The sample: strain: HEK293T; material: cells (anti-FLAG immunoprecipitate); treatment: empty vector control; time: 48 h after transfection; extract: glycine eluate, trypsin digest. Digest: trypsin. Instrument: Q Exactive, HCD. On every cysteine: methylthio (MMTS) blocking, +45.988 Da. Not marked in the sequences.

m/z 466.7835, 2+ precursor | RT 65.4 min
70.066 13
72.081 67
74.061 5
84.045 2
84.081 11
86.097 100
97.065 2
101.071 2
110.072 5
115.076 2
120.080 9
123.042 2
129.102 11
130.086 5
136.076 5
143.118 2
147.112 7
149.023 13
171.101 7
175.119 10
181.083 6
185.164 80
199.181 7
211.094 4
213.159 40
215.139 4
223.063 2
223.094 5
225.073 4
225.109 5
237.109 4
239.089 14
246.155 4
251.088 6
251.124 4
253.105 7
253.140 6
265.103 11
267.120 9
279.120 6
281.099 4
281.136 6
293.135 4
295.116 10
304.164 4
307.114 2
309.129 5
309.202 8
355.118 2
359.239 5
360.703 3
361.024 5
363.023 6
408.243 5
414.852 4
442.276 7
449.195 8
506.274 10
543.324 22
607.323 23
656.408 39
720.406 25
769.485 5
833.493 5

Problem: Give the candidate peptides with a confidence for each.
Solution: VLLTM[Oxidation]IAR (confident, 99%)

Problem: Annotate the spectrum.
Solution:
- L/I immonium, 86.097
- a2, 185.164
- V immonium, 72.081
- b2, 213.159
- y6-CH4SO, 656.408
- y6, 720.406
- y5, 607.323
- y5-CH4SO, 543.324
- y1, 175.119
- y4, 506.274
- y4-CH4SO, 442.276
- y7, 833.493
- y7-H2O^2+, 408.243
- y3, 359.239
- T immonium, 74.061
- y5^2+, 304.164
- y2, 246.155
- int(LT), 215.139
- y6^2+, 360.703